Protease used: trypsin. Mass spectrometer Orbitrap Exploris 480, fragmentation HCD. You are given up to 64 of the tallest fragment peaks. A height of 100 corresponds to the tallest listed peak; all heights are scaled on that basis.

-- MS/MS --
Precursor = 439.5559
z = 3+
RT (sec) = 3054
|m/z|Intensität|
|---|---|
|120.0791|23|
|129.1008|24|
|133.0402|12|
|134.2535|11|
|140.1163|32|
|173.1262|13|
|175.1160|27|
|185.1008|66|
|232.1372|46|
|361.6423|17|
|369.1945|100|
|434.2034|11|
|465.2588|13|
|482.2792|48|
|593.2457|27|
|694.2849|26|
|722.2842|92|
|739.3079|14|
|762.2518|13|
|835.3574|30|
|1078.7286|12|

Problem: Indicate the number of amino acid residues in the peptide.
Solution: 10 residues in total.

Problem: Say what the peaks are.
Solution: 369.1945 [y3] | 722.2842 [b5] | 185.1008 [y3 2+] | 482.2792 [y4] | 232.1372 [y2] | 175.1160 [y1] | 593.2457 [b4] | 694.2849 [a5] | 120.0791 [imm F] | 361.6423 [b5 2+] | 133.0402 [imm C(cam)] | 434.2034 [y7-NH3 2+]

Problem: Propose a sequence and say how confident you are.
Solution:
#1 FREC(cam)ELIHGR	0.99

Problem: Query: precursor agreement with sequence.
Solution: Error +0.3 ppm vs. calculated m/z 439.5558.

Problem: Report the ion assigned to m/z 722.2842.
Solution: m/z 722.2842 is due to b5, that is, the first 5 residues (FRECE), charge 1+.

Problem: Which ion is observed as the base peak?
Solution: The ion y3 gives the peak at m/z 369.1945; it corresponds to the last 3 residues (HGR), charge 1+.